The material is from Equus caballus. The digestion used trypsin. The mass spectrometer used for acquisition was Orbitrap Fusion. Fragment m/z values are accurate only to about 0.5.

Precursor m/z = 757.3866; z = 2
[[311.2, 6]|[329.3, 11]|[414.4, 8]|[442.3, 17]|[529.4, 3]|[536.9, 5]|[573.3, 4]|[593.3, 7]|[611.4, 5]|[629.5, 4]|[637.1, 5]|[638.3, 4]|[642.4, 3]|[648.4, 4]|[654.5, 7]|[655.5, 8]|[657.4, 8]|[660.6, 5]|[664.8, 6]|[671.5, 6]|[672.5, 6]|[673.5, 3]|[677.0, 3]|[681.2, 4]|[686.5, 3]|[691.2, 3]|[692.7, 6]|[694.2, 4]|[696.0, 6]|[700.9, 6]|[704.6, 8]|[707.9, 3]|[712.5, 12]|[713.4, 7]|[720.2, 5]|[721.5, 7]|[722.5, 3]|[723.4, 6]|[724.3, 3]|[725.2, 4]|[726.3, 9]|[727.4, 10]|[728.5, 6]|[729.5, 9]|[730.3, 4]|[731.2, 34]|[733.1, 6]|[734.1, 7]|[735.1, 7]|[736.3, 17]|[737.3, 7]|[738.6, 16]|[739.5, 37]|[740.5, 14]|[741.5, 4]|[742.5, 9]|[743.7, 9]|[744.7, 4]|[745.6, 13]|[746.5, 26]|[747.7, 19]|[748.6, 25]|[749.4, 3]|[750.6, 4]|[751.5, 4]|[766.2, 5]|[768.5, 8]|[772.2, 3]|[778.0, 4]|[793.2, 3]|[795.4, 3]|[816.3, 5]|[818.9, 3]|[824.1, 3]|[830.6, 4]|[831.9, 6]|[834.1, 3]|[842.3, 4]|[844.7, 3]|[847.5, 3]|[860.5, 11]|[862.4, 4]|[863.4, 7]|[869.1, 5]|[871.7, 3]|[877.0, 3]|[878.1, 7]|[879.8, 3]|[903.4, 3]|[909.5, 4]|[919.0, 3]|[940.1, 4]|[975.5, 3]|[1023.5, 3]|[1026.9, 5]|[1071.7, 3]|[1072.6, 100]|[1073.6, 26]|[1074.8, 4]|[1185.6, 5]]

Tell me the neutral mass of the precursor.
1512.759 Da, i.e. (m/z − 1.00728) × 2.

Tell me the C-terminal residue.
Lysine, K.

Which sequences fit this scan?
ISQIPDNPPNYQK
How sure: confident
Runners-up: -

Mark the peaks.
[(746.5, "y_6"), (860.5, "y_7"), (975.5, "y_8"), (1072.6, "y_9"), (1185.6, "y_10"), (329.3, "b_3"), (442.3, "b_4"), (768.5, "b_7"), (729.5, "y_6-NH3"), (311.2, "b_3-H2O"), (847.5, "b_8-H2O"), (414.4, "a_4"), (748.6, "p-H2O^2"), (730.3, "y_6-NH3 13C"), (1073.6, "y_9 13C")]